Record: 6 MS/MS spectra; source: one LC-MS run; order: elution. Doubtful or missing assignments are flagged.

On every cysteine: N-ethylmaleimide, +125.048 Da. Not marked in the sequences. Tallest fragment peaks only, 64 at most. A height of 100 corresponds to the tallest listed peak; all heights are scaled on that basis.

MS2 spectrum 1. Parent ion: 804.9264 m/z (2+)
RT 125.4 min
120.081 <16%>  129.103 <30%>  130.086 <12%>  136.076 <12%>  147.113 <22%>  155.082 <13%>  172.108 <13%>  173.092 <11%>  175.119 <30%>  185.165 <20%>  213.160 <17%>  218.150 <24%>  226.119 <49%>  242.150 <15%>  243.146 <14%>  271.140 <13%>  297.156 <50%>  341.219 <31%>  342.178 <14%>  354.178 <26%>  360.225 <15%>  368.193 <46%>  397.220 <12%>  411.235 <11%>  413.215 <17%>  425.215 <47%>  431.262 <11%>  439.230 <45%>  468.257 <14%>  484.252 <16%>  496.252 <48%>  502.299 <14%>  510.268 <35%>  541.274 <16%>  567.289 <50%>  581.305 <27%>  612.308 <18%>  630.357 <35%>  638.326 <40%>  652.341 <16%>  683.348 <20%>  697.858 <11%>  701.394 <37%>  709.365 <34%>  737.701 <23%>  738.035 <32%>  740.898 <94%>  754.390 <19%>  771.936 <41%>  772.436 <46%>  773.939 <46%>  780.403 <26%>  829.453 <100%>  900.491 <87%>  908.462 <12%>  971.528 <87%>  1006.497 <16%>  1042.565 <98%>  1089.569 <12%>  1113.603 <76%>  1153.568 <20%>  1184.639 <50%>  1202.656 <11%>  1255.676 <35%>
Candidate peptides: {"GAPGAAAAAAAGAAGAAAAAAK": "secure"}
Formula: C67H113N23O23
Precursor error: +0.2 ppm
Share of listed intensity explained: 70%
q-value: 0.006
From protein: Protein 4.1 homolog (cora, Q9V8R9)
Interpreted peaks:
120.081 <16%>(n/a)  129.103 <30%>(y1-H2O)  130.086 <12%>(y1-NH3)  136.076 <12%>(n/a)  147.113 <22%>(y1)  155.082 <13%>(internal PG)  172.108 <13%>(n/a)  173.092 <11%>(n/a)  175.119 <30%>(n/a)  185.165 <20%>(n/a)  213.160 <17%>(n/a)  218.150 <24%>(y2)  226.119 <49%>(b3)  242.150 <15%>(n/a)  243.146 <14%>(n/a)  271.140 <13%>(internal GAAA)  297.156 <50%>(internal APGA)  341.219 <31%>(n/a)  342.178 <14%>(n/a)  354.178 <26%>(b5)  360.225 <15%>(y4)  368.193 <46%>(internal PGAAA)  397.220 <12%>(a6)  411.235 <11%>(n/a)  413.215 <17%>(n/a)  425.215 <47%>(b6)  431.262 <11%>(y5)  439.230 <45%>(internal PGAAAA)  468.257 <14%>(a7)  484.252 <16%>(n/a)  496.252 <48%>(b7)  502.299 <14%>(y6)  510.268 <35%>(n/a)  541.274 <16%>(n/a)  567.289 <50%>(b8)  581.305 <27%>(n/a)  612.308 <18%>(n/a)  630.357 <35%>(y8)  638.326 <40%>(b9)  652.341 <16%>(n/a)  683.348 <20%>(n/a)  697.858 <11%>(n/a)  701.394 <37%>(y9)  709.365 <34%>(b10)  737.701 <23%>(n/a)  738.035 <32%>(n/a)  740.898 <94%>(y20++)  754.390 <19%>(n/a)  771.936 <41%>(n/a)  772.436 <46%>(y10)  773.939 <46%>(n/a)  780.403 <26%>(b11)  829.453 <100%>(y11)  900.491 <87%>(y12)  908.462 <12%>(b13)  971.528 <87%>(y13)  1006.497 <16%>(n/a)  1042.565 <98%>(y14)  1089.569 <12%>(n/a)  1113.603 <76%>(y15)  1153.568 <20%>(n/a)  1184.639 <50%>(y16)  1202.656 <11%>(n/a)  1255.676 <35%>(y17)

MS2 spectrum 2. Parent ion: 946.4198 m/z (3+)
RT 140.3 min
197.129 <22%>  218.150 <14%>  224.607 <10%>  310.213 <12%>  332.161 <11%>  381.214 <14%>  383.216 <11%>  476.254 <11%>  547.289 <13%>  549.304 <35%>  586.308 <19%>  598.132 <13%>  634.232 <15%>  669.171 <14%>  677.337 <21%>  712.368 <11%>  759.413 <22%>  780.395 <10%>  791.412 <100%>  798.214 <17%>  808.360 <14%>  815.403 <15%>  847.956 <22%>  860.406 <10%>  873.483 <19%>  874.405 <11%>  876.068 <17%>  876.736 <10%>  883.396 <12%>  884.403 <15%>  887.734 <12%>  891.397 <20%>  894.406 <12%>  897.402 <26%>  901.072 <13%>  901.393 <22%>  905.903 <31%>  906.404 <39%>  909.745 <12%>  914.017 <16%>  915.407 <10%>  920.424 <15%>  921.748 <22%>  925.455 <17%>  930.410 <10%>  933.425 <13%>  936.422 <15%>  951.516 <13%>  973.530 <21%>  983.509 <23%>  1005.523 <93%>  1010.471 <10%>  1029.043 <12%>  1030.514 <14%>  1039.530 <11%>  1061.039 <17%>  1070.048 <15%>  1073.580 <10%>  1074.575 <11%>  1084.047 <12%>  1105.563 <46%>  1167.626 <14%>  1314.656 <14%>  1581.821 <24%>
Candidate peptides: {"SGDSDLAEPIAVRPTSETVM(ox)YPAYAK + an iron(III) ion in place of three protons (+52.911 Da) (site open)": "uncertain"}
Interpreted peaks:
197.129 <22%>(n/a)  218.150 <14%>(y2)  224.607 <10%>(n/a)  310.213 <12%>(n/a)  332.161 <11%>(internal YPA)  381.214 <14%>(y3)  383.216 <11%>(n/a)  476.254 <11%>(n/a)  547.289 <13%>(n/a)  549.304 <35%>(y5)  586.308 <19%>(n/a)  598.132 <13%>(n/a)  634.232 <15%>(n/a)  669.171 <14%>(n/a)  677.337 <21%>(n/a)  712.368 <11%>(y6)  759.413 <22%>(n/a)  780.395 <10%>(n/a)  791.412 <100%>(n/a)  798.214 <17%>(n/a)  808.360 <14%>(n/a)  815.403 <15%>(y14++)  847.956 <22%>(n/a)  860.406 <10%>(n/a)  873.483 <19%>(n/a)  874.405 <11%>(n/a)  876.068 <17%>(n/a)  876.736 <10%>(n/a)  883.396 <12%>(n/a)  884.403 <15%>(n/a)  887.734 <12%>(n/a)  891.397 <20%>(n/a)  894.406 <12%>(n/a)  897.402 <26%>(n/a)  901.072 <13%>(n/a)  901.393 <22%>(n/a)  905.903 <31%>(n/a)  906.404 <39%>(n/a)  909.745 <12%>(n/a)  914.017 <16%>(n/a)  915.407 <10%>(n/a)  920.424 <15%>(n/a)  921.748 <22%>(n/a)  925.455 <17%>(n/a)  930.410 <10%>(n/a)  933.425 <13%>(n/a)  936.422 <15%>(n/a)  951.516 <13%>(n/a)  973.530 <21%>(y18-CH4SO++)  983.509 <23%>(n/a)  1005.523 <93%>(y18++)  1010.471 <10%>(n/a)  1029.043 <12%>(n/a)  1030.514 <14%>(n/a)  1039.530 <11%>(n/a)  1061.039 <17%>(y19-H2O++)  1070.048 <15%>(y19++)  1073.580 <10%>(n/a)  1074.575 <11%>(n/a)  1084.047 <12%>(n/a)  1105.563 <46%>(y20++)  1167.626 <14%>(n/a)  1314.656 <14%>(n/a)  1581.821 <24%>(n/a)

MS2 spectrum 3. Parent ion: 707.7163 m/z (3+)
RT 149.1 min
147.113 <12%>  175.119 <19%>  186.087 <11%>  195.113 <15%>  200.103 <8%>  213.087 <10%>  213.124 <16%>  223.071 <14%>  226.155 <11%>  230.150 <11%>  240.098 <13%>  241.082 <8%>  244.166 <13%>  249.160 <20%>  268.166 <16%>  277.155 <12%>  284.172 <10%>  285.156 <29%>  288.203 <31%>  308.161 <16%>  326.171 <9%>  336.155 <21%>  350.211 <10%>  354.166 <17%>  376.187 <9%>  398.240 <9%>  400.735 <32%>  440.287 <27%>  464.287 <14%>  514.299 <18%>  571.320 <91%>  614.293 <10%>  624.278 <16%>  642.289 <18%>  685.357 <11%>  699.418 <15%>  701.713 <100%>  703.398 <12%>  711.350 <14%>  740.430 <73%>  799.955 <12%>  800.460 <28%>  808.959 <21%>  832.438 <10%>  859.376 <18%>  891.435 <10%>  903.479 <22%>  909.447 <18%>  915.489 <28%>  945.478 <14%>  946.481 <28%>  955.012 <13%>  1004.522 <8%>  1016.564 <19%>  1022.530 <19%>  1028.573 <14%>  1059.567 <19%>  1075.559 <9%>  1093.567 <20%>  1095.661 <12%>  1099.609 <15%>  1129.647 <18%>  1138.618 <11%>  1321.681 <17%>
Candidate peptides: {"(ac)-LGYEHPVAIALDTKGPEIR": "favoured"}
Interpreted peaks:
147.113 <12%>(n/a)  175.119 <19%>(y1)  186.087 <11%>(n/a)  195.113 <15%>(b2-H2O)  200.103 <8%>(n/a)  213.087 <10%>(n/a)  213.124 <16%>(b2)  223.071 <14%>(n/a)  226.155 <11%>(n/a)  230.150 <11%>(internal TK)  240.098 <13%>(n/a)  241.082 <8%>(n/a)  244.166 <13%>(n/a)  249.160 <20%>(n/a)  268.166 <16%>(internal PVA)  277.155 <12%>(y5-H2O++)  284.172 <10%>(n/a)  285.156 <29%>(n/a)  288.203 <31%>(y2)  308.161 <16%>(n/a)  326.171 <9%>(n/a)  336.155 <21%>(n/a)  350.211 <10%>(y6++)  354.166 <17%>(n/a)  376.187 <9%>(b3)  398.240 <9%>(n/a)  400.735 <32%>(y7++)  440.287 <27%>(n/a)  464.287 <14%>(n/a)  514.299 <18%>(y4)  571.320 <91%>(y5)  614.293 <10%>(a5)  624.278 <16%>(b5-H2O)  642.289 <18%>(b5)  685.357 <11%>(n/a)  699.418 <15%>(y6)  701.713 <100%>(precursor-H2O+++)  703.398 <12%>(n/a)  711.350 <14%>(n/a)  740.430 <73%>(y14++)  799.955 <12%>(y15-H2O++)  800.460 <28%>(y7)  808.959 <21%>(y15++)  832.438 <10%>(n/a)  859.376 <18%>(n/a)  891.435 <10%>(b8-H2O)  903.479 <22%>(n/a)  909.447 <18%>(b8)  915.489 <28%>(y8)  945.478 <14%>(n/a)  946.481 <28%>(n/a)  955.012 <13%>(y17++)  1004.522 <8%>(b9-H2O)  1016.564 <19%>(n/a)  1022.530 <19%>(b9)  1028.573 <14%>(y9)  1059.567 <19%>(n/a)  1075.559 <9%>(b10-H2O)  1093.567 <20%>(b10)  1095.661 <12%>(n/a)  1099.609 <15%>(y10)  1129.647 <18%>(n/a)  1138.618 <11%>(n/a)  1321.681 <17%>(b12)

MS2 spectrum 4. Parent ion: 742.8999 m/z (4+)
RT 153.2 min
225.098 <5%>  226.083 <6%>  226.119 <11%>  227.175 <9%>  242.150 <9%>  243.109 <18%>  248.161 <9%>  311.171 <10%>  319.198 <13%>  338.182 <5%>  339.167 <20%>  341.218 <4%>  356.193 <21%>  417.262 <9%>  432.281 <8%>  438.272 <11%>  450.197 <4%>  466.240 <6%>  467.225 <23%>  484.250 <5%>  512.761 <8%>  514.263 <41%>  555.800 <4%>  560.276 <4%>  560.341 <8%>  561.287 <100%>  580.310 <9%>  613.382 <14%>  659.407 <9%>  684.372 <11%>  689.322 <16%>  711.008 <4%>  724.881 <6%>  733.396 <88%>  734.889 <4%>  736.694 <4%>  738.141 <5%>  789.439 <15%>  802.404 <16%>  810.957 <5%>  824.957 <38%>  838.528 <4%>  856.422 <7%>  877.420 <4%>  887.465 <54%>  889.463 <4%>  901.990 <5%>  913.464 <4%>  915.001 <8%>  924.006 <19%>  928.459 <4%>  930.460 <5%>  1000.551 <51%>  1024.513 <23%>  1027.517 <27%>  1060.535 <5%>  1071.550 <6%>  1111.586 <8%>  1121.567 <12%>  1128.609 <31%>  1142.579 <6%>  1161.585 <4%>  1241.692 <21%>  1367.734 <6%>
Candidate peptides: {"FIRPVPKPSSEEPLAPTPPAGISAYMSK isolated at M+1": "probable"}
Formula: C136H215N33O39S
Share of listed intensity explained: 32%
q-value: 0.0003
Interpreted peaks:
225.098 <5%>(n/a)  226.083 <6%>(n/a)  226.119 <11%>(internal PAG)  227.175 <9%>(n/a)  242.150 <9%>(internal AGI)  243.109 <18%>(n/a)  248.161 <9%>(n/a)  311.171 <10%>(n/a)  319.198 <13%>(n/a)  338.182 <5%>(n/a)  339.167 <20%>(n/a)  341.218 <4%>(n/a)  356.193 <21%>(n/a)  417.262 <9%>(b3)  432.281 <8%>(n/a)  438.272 <11%>(n/a)  450.197 <4%>(n/a)  466.240 <6%>(n/a)  467.225 <23%>(n/a)  484.250 <5%>(n/a)  512.761 <8%>(y10++)  514.263 <41%>(n/a)  555.800 <4%>(n/a)  560.276 <4%>(n/a)  560.341 <8%>(n/a)  561.287 <100%>(y11++)  580.310 <9%>(n/a)  613.382 <14%>(b5)  659.407 <9%>(n/a)  684.372 <11%>(b12++)  689.322 <16%>(n/a)  711.008 <4%>(n/a)  724.881 <6%>(n/a)  733.396 <88%>(n/a)  734.889 <4%>(n/a)  736.694 <4%>(n/a)  738.141 <5%>(precursor-H2O++++)  789.439 <15%>(b14++)  802.404 <16%>(n/a)  810.957 <5%>(n/a)  824.957 <38%>(b15++)  838.528 <4%>(b7)  856.422 <7%>(y8)  877.420 <4%>(n/a)  887.465 <54%>(n/a)  889.463 <4%>(n/a)  901.990 <5%>(n/a)  913.464 <4%>(n/a)  915.001 <8%>(b17-H2O++)  924.006 <19%>(b17++)  928.459 <4%>(n/a)  930.460 <5%>(n/a)  1000.551 <51%>(n/a)  1024.513 <23%>(y10)  1027.517 <27%>(n/a)  1060.535 <5%>(n/a)  1071.550 <6%>(n/a)  1111.586 <8%>(n/a)  1121.567 <12%>(y11)  1128.609 <31%>(n/a)  1142.579 <6%>(n/a)  1161.585 <4%>(n/a)  1241.692 <21%>(n/a)  1367.734 <6%>(b12)

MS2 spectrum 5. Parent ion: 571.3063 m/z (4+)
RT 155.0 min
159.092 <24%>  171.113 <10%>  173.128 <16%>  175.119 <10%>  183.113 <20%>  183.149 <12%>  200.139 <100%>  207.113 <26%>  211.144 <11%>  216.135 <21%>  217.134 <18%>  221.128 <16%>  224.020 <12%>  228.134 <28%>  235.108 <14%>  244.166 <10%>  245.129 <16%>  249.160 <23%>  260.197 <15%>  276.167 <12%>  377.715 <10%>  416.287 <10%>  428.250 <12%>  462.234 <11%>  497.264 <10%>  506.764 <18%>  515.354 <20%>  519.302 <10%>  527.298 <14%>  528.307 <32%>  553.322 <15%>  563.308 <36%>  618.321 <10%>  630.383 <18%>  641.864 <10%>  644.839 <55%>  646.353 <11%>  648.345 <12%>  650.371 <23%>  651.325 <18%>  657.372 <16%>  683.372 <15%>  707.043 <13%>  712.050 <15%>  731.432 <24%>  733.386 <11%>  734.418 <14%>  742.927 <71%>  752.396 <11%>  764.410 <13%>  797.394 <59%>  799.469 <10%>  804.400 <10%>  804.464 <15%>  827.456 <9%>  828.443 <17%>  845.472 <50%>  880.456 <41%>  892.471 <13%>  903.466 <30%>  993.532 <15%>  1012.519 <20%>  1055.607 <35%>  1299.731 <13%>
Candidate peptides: {"FSLKFEQIYLSKPTHWEK isolated at M+1": "secure"}
Formula: C110H161N25O28
Share of listed intensity explained: 29%
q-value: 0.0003
From protein: DNA-directed RNA polymerase II subunit RPB2 (Polr2B, P08266)
Interpreted peaks:
159.092 <24%>(immonium W)  171.113 <10%>(n/a)  173.128 <16%>(n/a)  175.119 <10%>(n/a)  183.113 <20%>(n/a)  183.149 <12%>(n/a)  200.139 <100%>(n/a)  207.113 <26%>(a2)  211.144 <11%>(n/a)  216.135 <21%>(n/a)  217.134 <18%>(n/a)  221.128 <16%>(n/a)  224.020 <12%>(n/a)  228.134 <28%>(n/a)  235.108 <14%>(b2)  244.166 <10%>(n/a)  245.129 <16%>(n/a)  249.160 <23%>(n/a)  260.197 <15%>(n/a)  276.167 <12%>(n/a)  377.715 <10%>(n/a)  416.287 <10%>(n/a)  428.250 <12%>(n/a)  462.234 <11%>(y3)  497.264 <10%>(n/a)  506.764 <18%>(y8++)  515.354 <20%>(n/a)  519.302 <10%>(n/a)  527.298 <14%>(n/a)  528.307 <32%>(n/a)  553.322 <15%>(n/a)  563.308 <36%>(y9++)  618.321 <10%>(n/a)  630.383 <18%>(n/a)  641.864 <10%>(n/a)  644.839 <55%>(y10++)  646.353 <11%>(n/a)  648.345 <12%>(n/a)  650.371 <23%>(n/a)  651.325 <18%>(n/a)  657.372 <16%>(n/a)  683.372 <15%>(n/a)  707.043 <13%>(n/a)  712.050 <15%>(y17+++)  731.432 <24%>(n/a)  733.386 <11%>(n/a)  734.418 <14%>(n/a)  742.927 <71%>(n/a)  752.396 <11%>(b6)  764.410 <13%>(n/a)  797.394 <59%>(y6)  799.469 <10%>(n/a)  804.400 <10%>(n/a)  804.464 <15%>(n/a)  827.456 <9%>(n/a)  828.443 <17%>(n/a)  845.472 <50%>(n/a)  880.456 <41%>(b7)  892.471 <13%>(n/a)  903.466 <30%>(y14++)  993.532 <15%>(b8)  1012.519 <20%>(y8)  1055.607 <35%>(n/a)  1299.731 <13%>(n/a)

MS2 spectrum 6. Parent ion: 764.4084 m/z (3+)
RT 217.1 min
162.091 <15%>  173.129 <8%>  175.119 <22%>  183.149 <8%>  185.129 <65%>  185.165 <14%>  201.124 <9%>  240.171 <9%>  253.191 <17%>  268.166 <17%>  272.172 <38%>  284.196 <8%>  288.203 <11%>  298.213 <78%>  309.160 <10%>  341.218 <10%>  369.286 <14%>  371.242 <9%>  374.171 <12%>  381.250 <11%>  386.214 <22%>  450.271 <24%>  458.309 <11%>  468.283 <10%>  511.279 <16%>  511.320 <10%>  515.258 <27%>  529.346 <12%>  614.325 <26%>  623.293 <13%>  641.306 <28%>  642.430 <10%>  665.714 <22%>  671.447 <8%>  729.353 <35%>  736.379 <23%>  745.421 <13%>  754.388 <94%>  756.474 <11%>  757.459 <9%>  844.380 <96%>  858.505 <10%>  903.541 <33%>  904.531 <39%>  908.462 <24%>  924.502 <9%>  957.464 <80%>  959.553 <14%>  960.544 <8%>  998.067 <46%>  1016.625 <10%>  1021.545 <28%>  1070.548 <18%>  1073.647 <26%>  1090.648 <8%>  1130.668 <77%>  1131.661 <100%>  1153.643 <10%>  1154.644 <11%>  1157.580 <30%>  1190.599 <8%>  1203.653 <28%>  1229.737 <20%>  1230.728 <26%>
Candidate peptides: {"(ac)-FHSQVIPGLLSLLDDVENPR": "favoured"}
Interpreted peaks:
162.091 <15%>(a1)  173.129 <8%>(internal LS-CO)  175.119 <22%>(y1)  183.149 <8%>(n/a)  185.129 <65%>(n/a)  185.165 <14%>(n/a)  201.124 <9%>(internal LS)  240.171 <9%>(n/a)  253.191 <17%>(n/a)  268.166 <17%>(internal IPG)  272.172 <38%>(y2)  284.196 <8%>(internal GLL)  288.203 <11%>(n/a)  298.213 <78%>(n/a)  309.160 <10%>(n/a)  341.218 <10%>(internal QVI)  369.286 <14%>(n/a)  371.242 <9%>(n/a)  374.171 <12%>(n/a)  381.250 <11%>(internal IPGL)  386.214 <22%>(y3)  450.271 <24%>(n/a)  458.309 <11%>(n/a)  468.283 <10%>(internal PGLLS)  511.279 <16%>(b9++)  511.320 <10%>(n/a)  515.258 <27%>(y4)  529.346 <12%>(n/a)  614.325 <26%>(y5)  623.293 <13%>(b5-H2O)  641.306 <28%>(b5)  642.430 <10%>(n/a)  665.714 <22%>(n/a)  671.447 <8%>(n/a)  729.353 <35%>(y6)  736.379 <23%>(b6-H2O)  745.421 <13%>(n/a)  754.388 <94%>(b6)  756.474 <11%>(n/a)  757.459 <9%>(n/a)  844.380 <96%>(y7)  858.505 <10%>(n/a)  903.541 <33%>(n/a)  904.531 <39%>(n/a)  908.462 <24%>(b8)  924.502 <9%>(n/a)  957.464 <80%>(y8)  959.553 <14%>(n/a)  960.544 <8%>(n/a)  998.067 <46%>(n/a)  1016.625 <10%>(n/a)  1021.545 <28%>(b9)  1070.548 <18%>(y9)  1073.647 <26%>(n/a)  1090.648 <8%>(n/a)  1130.668 <77%>(n/a)  1131.661 <100%>(n/a)  1153.643 <10%>(n/a)  1154.644 <11%>(n/a)  1157.580 <30%>(y10)  1190.599 <8%>(n/a)  1203.653 <28%>(b11-H2O)  1229.737 <20%>(n/a)  1230.728 <26%>(n/a)

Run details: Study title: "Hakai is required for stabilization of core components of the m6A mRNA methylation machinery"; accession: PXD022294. Origin (species): Drosophila melanogaster. Conditions of this sample: strain: S2R+; material: cells; genotype: control knockdown (lacZ dsRNA). Digestion: trypsin. Peptides were fragmented with HCD and the spectra were recorded on Q Exactive Plus.